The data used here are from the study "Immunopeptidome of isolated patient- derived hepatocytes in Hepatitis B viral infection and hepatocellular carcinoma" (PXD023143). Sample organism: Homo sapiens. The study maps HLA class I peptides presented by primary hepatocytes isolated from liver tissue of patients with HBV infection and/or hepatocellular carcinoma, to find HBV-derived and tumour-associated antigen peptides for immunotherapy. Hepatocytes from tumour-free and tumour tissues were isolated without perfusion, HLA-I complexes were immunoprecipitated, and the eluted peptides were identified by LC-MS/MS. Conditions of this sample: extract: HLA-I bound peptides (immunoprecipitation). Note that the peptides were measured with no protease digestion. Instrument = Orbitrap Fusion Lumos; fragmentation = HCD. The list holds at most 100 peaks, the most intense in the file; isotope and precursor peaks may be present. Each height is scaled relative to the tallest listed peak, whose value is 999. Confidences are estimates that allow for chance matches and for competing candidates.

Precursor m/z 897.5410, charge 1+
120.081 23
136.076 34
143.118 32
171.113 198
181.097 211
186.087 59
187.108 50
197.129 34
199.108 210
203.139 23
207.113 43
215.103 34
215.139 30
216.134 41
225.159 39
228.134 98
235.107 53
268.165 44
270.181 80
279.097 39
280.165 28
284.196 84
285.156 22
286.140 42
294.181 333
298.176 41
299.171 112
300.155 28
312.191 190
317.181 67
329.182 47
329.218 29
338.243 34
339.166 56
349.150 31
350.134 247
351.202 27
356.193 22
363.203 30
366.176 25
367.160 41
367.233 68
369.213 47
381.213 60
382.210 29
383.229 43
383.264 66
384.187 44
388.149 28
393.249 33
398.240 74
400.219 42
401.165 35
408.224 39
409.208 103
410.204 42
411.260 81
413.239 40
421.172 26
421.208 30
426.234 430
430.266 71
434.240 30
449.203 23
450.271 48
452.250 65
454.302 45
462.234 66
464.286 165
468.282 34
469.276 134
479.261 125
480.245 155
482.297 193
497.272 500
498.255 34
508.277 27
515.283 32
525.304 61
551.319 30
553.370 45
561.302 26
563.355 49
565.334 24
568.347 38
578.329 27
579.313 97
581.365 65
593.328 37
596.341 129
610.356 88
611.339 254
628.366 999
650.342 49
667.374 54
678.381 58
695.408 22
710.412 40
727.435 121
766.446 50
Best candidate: VAVPTLNAL - 0.99
PTMs: none; Error: +0.7 ppm; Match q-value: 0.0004; Protein match: Protein CNPPD1 (CNPPD1, Q9BV87); Position in protein: 154-162; Protein's organism: Homo sapiens; Residues whose order the peaks leave open: V1-A2
Marked peaks:
- 143.118: a2
- 171.113: b2
- 203.139: y2
- 268.165: int AVP
- 270.181: b3
- 280.165: int VPT-H2O
- 294.181: int PTL-H2O
- 298.176: int VPT
- 299.171: y3-H2O
- 312.191: int PTL
- 317.181: y3
- 329.182: int TLN
- 367.233: b4
- 369.213: int AVPT
- 400.219: int TLNA
- 411.260: int VPTL
- 413.239: y4-NH3
- 426.234: int PTLN
- 430.266: y4
- 450.271: b5-H2O
- 468.282: b5
- 497.272: int PTLNA
- 553.370: a6
- 563.355: b6-H2O
- 581.365: b6
- 610.356: y6-H2O
- 611.339: y6-NH3
- 628.366: y6
- 678.381: b7-NH3
- 695.408: b7
- 710.412: y7-NH3
- 727.435: y7
- 766.446: b8